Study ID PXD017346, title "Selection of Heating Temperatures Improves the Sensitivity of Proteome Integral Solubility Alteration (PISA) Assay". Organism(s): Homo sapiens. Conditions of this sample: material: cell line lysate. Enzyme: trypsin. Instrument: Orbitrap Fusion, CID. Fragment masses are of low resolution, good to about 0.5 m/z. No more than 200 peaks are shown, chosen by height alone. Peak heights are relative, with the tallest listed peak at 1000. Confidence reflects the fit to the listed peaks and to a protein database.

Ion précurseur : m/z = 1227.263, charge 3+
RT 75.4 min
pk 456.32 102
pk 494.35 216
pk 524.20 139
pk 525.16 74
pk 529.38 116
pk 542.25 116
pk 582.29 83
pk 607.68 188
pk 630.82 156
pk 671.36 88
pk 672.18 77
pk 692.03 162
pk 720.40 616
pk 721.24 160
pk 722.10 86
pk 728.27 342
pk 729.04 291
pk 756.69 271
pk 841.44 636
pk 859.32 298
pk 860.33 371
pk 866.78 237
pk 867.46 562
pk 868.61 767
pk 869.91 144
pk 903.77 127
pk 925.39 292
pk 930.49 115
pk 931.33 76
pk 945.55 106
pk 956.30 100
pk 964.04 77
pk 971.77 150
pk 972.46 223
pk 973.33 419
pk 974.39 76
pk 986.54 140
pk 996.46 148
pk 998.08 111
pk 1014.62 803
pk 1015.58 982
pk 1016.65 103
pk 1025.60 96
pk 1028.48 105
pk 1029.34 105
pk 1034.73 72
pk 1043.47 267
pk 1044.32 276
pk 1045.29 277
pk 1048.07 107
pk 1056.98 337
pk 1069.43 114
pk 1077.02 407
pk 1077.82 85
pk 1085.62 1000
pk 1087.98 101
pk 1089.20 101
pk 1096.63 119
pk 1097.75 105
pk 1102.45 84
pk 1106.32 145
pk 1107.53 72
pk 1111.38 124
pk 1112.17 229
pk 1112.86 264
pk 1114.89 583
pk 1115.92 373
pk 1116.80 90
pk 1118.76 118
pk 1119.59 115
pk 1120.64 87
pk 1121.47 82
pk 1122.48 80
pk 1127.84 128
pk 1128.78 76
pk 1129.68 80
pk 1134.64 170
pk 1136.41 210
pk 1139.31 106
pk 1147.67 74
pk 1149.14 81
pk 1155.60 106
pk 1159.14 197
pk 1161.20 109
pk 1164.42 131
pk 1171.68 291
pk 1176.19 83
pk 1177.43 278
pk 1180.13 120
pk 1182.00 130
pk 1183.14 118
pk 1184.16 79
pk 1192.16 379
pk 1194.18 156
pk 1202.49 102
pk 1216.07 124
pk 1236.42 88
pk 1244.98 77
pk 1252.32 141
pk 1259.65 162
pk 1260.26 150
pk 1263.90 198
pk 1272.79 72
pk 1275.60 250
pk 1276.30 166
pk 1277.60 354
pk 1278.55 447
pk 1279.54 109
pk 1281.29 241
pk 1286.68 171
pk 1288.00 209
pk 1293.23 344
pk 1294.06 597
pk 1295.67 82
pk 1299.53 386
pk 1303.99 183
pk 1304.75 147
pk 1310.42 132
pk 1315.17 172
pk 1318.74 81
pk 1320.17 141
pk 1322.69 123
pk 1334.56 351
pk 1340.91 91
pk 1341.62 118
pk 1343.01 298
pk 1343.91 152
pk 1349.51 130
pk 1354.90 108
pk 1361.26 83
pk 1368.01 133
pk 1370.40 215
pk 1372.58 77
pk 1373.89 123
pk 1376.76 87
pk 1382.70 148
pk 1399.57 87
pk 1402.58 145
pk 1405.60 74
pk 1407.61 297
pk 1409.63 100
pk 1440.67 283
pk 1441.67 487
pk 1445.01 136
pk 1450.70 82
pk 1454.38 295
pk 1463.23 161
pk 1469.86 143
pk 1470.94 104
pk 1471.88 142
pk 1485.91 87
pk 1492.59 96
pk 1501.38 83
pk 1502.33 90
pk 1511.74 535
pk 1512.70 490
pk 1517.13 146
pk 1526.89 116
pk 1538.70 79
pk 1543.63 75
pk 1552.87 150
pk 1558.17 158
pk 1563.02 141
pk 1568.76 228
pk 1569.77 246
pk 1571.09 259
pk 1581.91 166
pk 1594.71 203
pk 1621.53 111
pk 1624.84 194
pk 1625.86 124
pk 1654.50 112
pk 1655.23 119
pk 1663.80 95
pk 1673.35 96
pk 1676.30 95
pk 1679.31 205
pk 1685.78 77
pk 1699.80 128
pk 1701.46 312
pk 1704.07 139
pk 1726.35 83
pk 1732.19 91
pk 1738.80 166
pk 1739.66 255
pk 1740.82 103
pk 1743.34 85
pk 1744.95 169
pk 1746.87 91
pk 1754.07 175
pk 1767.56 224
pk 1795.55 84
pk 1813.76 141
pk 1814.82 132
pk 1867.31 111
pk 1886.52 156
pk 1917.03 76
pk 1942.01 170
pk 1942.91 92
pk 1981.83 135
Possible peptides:
1. [TMT6plex]-TYLLFFPNDEVMNQNLAYYAAMLGEEHTR: almost certain, 99%
Mods: a TMT 6/10/11-plex tag on the N-terminus
Chemical formula: C164[13C]4H248N39[15N]O49S2
Bonds covered: 18 of 28
Source protein: Prolyl 3-hydroxylase 1 (P3H1, Q32P28)
Protein positions: 326-354
Organism: Homo sapiens
Order not fixed by the main ion series: T1-Y2, P7-E10, N13-Q14, Y19-A20, E26-R29
Assigned peaks:
1014.62 → b6
841.44 → y7
720.40 → b4
867.46 → b5
1511.74 → y13
1512.70 → y13 M+1
1277.60 → y11
728.27 → y6
1056.98 → y18++
1440.67 → y12
1043.47 → y9
1569.77 → b25++
1568.76 → b11
972.46 → y8
494.35 → b2
1624.84 → y14
1942.01 → b14
1738.80 → y15
1259.65 → y11-H2O
721.24 → b4 M+1
1106.32 → y19++
869.91 → y15++
1469.86 → b10
1699.80 → b12
1625.86 → y14 M+1
1322.69 → b9-H2O
542.25 → y4
1354.90 → b21++
1028.48 → b15++
1470.94 → b10 M+1
1942.91 → b14 M+1
671.36 → y5